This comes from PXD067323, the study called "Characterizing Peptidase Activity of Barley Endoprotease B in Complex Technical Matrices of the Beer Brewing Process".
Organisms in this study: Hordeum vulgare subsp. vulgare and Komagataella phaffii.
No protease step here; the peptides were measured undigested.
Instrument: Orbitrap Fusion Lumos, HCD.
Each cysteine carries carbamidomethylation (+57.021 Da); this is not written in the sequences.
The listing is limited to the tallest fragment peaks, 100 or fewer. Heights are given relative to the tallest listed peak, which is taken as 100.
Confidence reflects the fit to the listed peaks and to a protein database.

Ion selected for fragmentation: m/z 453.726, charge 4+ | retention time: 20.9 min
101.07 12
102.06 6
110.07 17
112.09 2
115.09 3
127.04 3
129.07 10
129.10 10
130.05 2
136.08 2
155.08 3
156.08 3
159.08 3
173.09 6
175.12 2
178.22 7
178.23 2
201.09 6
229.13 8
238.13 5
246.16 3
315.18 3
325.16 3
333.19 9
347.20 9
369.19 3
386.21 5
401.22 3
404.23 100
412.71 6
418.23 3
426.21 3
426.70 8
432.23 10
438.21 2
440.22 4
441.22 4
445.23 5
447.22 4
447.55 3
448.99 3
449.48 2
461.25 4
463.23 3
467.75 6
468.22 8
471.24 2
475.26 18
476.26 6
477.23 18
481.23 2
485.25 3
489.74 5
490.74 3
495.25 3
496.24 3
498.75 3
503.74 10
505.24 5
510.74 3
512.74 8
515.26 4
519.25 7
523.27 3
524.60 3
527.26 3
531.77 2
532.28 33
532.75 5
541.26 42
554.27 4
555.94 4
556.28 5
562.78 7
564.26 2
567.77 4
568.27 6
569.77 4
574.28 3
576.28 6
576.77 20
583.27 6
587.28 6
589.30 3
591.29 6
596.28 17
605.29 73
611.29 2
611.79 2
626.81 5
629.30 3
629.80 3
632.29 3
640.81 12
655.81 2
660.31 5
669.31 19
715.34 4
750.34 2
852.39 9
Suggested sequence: AEETRAGHTAGAGAGAGTRA (99%)
Modifications: none
Formula: C71H118N28O28
Calculated monoisotopic mass: 1810.8670 Da
Cleavages seen: 15 of 19
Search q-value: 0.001
Neutral mass: 1810.875 Da
Order not fixed by the main ion series: A1-E2, E3-T4, A6-G7, R19-A20
Peak annotations: 404.23 [y4]; 605.29 [b13++]; 541.26 [b11++]; 532.28 [y6]; 576.77 [b12++]; 669.31 [b15++]; 475.26 [y5]; 477.23 [b9++]; 110.07 [immonium H]; 596.28 [b13-H2O++]; 640.81 [b14++]; 101.07 [internal AG-CO]; 129.07 [internal AG]; 503.74 [b10-H2O++]; 852.39 [b8]; 347.20 [y3]; 468.22 [b9-H2O++]; 229.13 [y2-NH3]; 426.70 [b8++]; 512.74 [b10++]; 201.09 [b2]; 102.06 [immonium E]; 173.09 [a2]; 568.27 [b12-H2O++ isotope]; 587.28 [b5]; 386.21 [y4-H2O]; 238.13 [y5++]; 660.31 [b15-H2O++]; 461.25 [y16+++]; 567.77 [b12-H2O++]; 715.34 [b7]; 515.26 [y6-NH3]; 159.08 [internal GT]; 315.18 [internal GTR]; 246.16 [y2]; 632.29 [b14-NH3++]; 112.09 [immonium R-NH3]